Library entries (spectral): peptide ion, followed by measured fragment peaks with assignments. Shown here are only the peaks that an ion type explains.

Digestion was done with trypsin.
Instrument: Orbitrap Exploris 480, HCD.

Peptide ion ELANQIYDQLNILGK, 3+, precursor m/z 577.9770
  129.10  1240 "y1-H2O"
  130.09  455 "y1-NH3"
  136.07  10000 "immonium Y"
  147.11  1221 "y1"
  186.09  1265 "int(AN)"
  186.12  432 "y2-H2O"
  200.14  993 "int(LN-CO)"
  204.13  3950 "y2"
  215.14  1595 "a2"
  225.12  831 "b2-H2O"
  228.13  1919 "int(LN)"
  242.15  484 "int(QI)"
  243.11  1144 "int(NQ)"
  243.13  948 "b2"
  244.09  995 "int(DQ)"
  279.10  952 "int(YD)"
  296.16  449 "b3-H2O"
  314.15  890 "int(ANQ)"
  317.22  2563 "y3"
  341.22  970 "int(LNI)"
  356.19  642 "int(NQI)"
  357.18  441 "int(DQL)"
  407.16  520 "int(YDQ)"
  410.20  1143 "b4-H2O"
  427.22  732 "int(LANQ)"
  428.21  691 "b4"
  430.30  1161 "y4"
  471.22  613 "int(DQLN)"
  520.24  524 "int(QIYD)"
  538.26  2612 "b5-H2O"
  544.34  2423 "y5"
  556.27  2515 "b5"
  651.34  662 "b6-H2O"
  657.43  1732 "y6"
  669.35  588 "b6"
  768.46  1318 "y7-NH3"
  785.49  797 "y7"
  883.49  447 "y8-NH3"
  900.51  1924 "y8"
  1063.57  1703 "y9"
Match probability: 99%

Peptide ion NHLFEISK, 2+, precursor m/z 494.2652
  110.07  3459 "immonium H"
  129.10  10000 "y1-H2O"
  130.09  3651 "y1-NH3"
  147.11  4013 "y1"
  216.13  1198 "y2-H2O"
  224.11  1025 "a2"
  234.14  5082 "y2"
  235.08  5414 "b2-NH3"
  252.11  6671 "b2"
  347.23  1588 "y3"
  348.17  916 "b3-NH3"
  365.19  2861 "b3"
  437.24  2100 "y7 2+"
  485.76  1089 "precursor-NH3 2+"
  512.26  1305 "b4"
  623.34  1920 "y5"
  641.30  1992 "b5"
  736.42  2741 "y6"
Match probability: 99%

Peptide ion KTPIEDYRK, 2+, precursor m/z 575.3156
  129.10  2878 "y1-H2O"
  130.09  345 "y1-NH3"
  136.08  10000 "immonium Y"
  147.11  749 "y1"
  212.14  299 "b2-H2O"
  230.15  265 "b2"
  460.74  1154 "y7 2+"
  466.28  734 "y3"
  566.30  231 "precursor-H2O 2+"
  710.34  612 "y5"
  823.43  280 "y6"
  920.48  1980 "y7"
  1021.54  288 "y8"
Match probability: 99%